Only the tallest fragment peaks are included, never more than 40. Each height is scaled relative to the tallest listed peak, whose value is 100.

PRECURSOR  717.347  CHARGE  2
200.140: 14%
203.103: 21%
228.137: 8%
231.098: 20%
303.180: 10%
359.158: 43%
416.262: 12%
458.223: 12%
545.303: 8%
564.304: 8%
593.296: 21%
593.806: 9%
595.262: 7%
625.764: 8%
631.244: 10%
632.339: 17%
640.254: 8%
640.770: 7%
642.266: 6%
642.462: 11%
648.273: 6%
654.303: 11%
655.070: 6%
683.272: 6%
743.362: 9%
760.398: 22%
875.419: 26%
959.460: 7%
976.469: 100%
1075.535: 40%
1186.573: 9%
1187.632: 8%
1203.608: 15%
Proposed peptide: TEQVTDQSEIQR 99%
Bonds covered: 9 of 11; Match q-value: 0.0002; Observed mass: 1432.679 Da
Peak assignments:
200.140: 14% = internal-QV-28
203.103: 21% = a2
228.137: 8% = internal-QV
231.098: 20% = b2
303.180: 10% = y2
359.158: 43% = b3
416.262: 12% = y3
458.223: 12% = b4
545.303: 8% = y4
564.304: 8% = unassigned
593.296: 21% = y10-18^2
593.806: 9% = unassigned
595.262: 7% = unassigned
625.764: 8% = unassigned
631.244: 10% = unassigned
632.339: 17% = y5
640.254: 8% = unassigned
640.770: 7% = unassigned
642.266: 6% = unassigned
642.462: 11% = unassigned
648.273: 6% = unassigned
654.303: 11% = unassigned
655.070: 6% = unassigned
683.272: 6% = unassigned
743.362: 9% = y6-17
760.398: 22% = y6
875.419: 26% = y7
959.460: 7% = y8-17
976.469: 100% = y8
1075.535: 40% = y9
1186.573: 9% = y10-17
1187.632: 8% = unassigned
1203.608: 15% = y10

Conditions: Proteins were cut into peptides with trypsin. The peptide ions were fragmented by HCD; the mass spectrometer was LTQ Orbitrap Elite.